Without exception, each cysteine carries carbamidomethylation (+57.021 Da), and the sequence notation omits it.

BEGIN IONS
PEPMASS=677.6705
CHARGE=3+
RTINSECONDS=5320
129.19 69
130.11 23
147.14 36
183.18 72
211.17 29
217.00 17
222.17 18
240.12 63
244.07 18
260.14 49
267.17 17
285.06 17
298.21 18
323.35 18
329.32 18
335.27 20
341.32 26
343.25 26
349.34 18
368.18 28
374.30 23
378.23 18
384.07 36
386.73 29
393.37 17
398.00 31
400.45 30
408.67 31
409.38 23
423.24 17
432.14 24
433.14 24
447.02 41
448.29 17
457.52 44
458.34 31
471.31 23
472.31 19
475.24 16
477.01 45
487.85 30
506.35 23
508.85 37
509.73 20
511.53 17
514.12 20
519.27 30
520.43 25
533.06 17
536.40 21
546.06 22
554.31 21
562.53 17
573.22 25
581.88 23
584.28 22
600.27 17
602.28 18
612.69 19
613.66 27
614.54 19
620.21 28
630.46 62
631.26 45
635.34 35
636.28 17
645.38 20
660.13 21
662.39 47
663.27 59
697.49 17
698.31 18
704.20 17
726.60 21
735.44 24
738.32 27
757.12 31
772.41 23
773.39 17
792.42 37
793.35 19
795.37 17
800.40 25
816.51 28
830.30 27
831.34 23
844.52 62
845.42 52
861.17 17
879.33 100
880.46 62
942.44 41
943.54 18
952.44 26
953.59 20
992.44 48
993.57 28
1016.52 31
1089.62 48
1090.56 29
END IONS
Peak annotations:
- y1 +K, 147.14
- y2 +I, 260.14
- y4 +GD, 432.14
- y5 +S, 519.27
- y7 +SE, 735.44
- y8 +G, 792.42
- y9 +S, 879.33
- y10 +L, 992.44
- y11 +P, 1089.62
- b6, 795.37
- b7 +F, 942.44
- b13 2+, 757.12
- b14 2+ +S, 800.40
- b2-H2O, 267.17
- b5-H3PO4, 584.28
- b6-H3PO4, 697.49
- b6-H3PO4 2+, 349.34
- b7-H3PO4, 844.52
- b8-H3PO4 2+, 471.31
- a1 or y1-H2O, 129.19
- y7 2+ or b3-H2O, 368.18
- parent-H3PO4 3+, 645.38
- y8 isotope, 793.35
- y9 isotope, 880.46
- b7 isotope, 943.54
- y10 isotope, 993.57
- y11 isotope, 1090.56
Assignment: RKTS[Phospho]ELFPLSGSESGDIK
Confidence: 65%
Close rivals: RKT[Phospho]SELFPLSGSESGDIK, probability 35%
Localization is not certain.
Species: Saccharomyces cerevisiae; Neutral mass: 2029.990 Da

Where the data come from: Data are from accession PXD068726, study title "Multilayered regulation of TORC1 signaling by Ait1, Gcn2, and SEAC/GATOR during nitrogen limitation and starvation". The sample under study is from Saccharomyces cerevisiae. Proteins reduced/alkylated (TCEP, iodoacetamide), digested with LysC then trypsin, C18 desalted, phosphopeptides enriched with Ti(IV)-IMAC (flow-through kept for total protein); label-free LC-MS/MS on Orbitrap Fusion Lumos. Proteins were digested with trypsin. The mass spectrometer used for acquisition was Orbitrap Fusion Lumos. Fragments were measured at unit resolution, so match them within 0.5 m/z.